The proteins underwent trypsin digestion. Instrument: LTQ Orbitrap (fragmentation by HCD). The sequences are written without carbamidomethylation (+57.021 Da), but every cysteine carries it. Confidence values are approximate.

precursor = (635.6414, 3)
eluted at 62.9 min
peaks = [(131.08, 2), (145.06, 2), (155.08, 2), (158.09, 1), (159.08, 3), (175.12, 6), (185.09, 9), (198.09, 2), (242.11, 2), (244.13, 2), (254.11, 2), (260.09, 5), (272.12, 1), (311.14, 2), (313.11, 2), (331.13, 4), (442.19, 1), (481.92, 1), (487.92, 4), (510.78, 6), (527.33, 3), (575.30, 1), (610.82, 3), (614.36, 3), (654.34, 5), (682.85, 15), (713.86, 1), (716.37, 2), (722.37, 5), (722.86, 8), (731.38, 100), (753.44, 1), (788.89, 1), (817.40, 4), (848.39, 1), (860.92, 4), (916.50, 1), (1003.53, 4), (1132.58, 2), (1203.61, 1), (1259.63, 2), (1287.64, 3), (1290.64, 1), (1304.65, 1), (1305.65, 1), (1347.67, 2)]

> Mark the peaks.
y1 +R = 175.12, y5 = 527.33, y6 +S = 614.36, y9 2+ +SYR = 510.78, y10 2+ +E = 575.30, y11 2+ +A = 610.82, y12 2+ +S = 654.34, y13 2+ +G = 682.85, y14 2+ +P = 731.38, y15 2+ +D = 788.89, y16 2+ +G = 817.40, y17 2+ +S = 860.92, b2 +(ac)-AA = 185.09, b3 +S = 272.12, y1-NH3 = 158.09, y7-NH3 = 753.44, y8-NH3 = 916.50, y9-NH3 = 1003.53, y10-NH3 = 1132.58, y11-NH3 = 1203.61, y12-NH3 = 1290.64, y13-NH3 = 1347.67, y14-H2O 2+ = 722.37, y14-NH3 2+ = 722.86, b3-H2O = 254.11, b4-H2O = 311.14, a3 = 244.13, AS-CO internal = 131.08, SG internal = 145.06, PG internal = 155.08, AS internal = 159.08, PGS internal = 242.11, SGD internal = 260.09, ASGD internal = 331.13, PGSAE internal = 442.19

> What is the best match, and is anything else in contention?
(ac)-AASGDPGSAESYRSPLAAR [secure]

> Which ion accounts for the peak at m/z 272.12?
mz=272.12; ion=b3; description=the first 3 residues (AAS), charge 1+